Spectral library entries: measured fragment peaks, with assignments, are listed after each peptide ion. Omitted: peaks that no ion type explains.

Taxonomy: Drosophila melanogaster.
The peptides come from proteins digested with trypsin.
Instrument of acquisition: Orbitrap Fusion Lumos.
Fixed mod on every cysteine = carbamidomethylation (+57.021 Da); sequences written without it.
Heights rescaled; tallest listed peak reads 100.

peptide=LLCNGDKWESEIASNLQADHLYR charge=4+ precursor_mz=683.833
159.091 (3) = imm. W / 175.117 (3) = y1 / 199.180 (28) = a2 / 227.175 (7) = b2 / 387.206 (8) = b3 /
443.210 (4) = y7-NH3++ / 565.293 (4) = y9++ / 588.327 (8) = y4 / 692.355 (5) = y12-NH3++ / 703.351 (11) = y5 /
774.395 (14) = y6 / 902.448 (30) = y7 / 1116.518 (6) = b9 / 1129.565 (7) = y9 / 1216.625 (13) = y10 /
1287.648 (47) = y11 / 1616.802 (25) = y14 / 2506.141 (100) = y21
Match probability: 0.99